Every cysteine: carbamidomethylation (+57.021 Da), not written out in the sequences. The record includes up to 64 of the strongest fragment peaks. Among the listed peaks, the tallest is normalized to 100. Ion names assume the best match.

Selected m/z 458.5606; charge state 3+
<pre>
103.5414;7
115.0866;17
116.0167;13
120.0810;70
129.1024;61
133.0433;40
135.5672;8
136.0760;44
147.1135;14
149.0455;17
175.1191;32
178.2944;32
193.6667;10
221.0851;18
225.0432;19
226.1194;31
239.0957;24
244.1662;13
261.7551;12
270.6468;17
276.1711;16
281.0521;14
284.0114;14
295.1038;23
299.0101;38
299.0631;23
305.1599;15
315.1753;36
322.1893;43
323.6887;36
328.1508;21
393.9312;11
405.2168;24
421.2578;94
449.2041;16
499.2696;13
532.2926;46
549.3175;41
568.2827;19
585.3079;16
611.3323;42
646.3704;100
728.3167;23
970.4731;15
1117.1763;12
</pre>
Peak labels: 175.12 [y1+] | 322.19 [y2+] | 421.26 [y3+] | 549.32 [y4+] | 646.37 [y5+] | 323.69 [y5++] | 276.17 [b2+] | 405.22 [b3+] | 568.28 [b4+] | 728.32 [b5+] | 305.16 [y2-NH3+] | 532.29 [y4-NH3+] | 315.18 [y5-NH3++] | 226.12 [internal PQ] | 120.08 [imm(F)] | 133.04 [imm(C(cam))] | 136.08 [imm(Y)]
Shortlist:
1. FKEYCPQVFR, 0.99
Elemental formula: C64H92N16O16S
Theoretical neutral mass: 1372.6598 Da
Precursor error: +0.1 ppm
Backbone bonds with an ion: 8 of 9
From protein: Phosphatidylinositol 5-phosphate 4-kinase type-2 gamma (PIP4K2C, Q8TBX8)
Position in protein: 100-109
Measured neutral mass: 1372.660 Da

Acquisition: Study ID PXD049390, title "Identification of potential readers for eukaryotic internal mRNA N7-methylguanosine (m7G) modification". The sample was taken from Homo sapiens. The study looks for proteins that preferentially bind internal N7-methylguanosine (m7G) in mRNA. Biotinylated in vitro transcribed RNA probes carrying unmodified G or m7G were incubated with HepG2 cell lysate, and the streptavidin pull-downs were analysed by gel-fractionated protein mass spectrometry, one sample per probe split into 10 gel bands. Sample details: strain: HepG2; material: cell lysate; extract: biotinylated RNA probe streptavidin pull-down; fraction: gel band 05. Digestion: trypsin. Spectra were acquired on Orbitrap Fusion Lumos.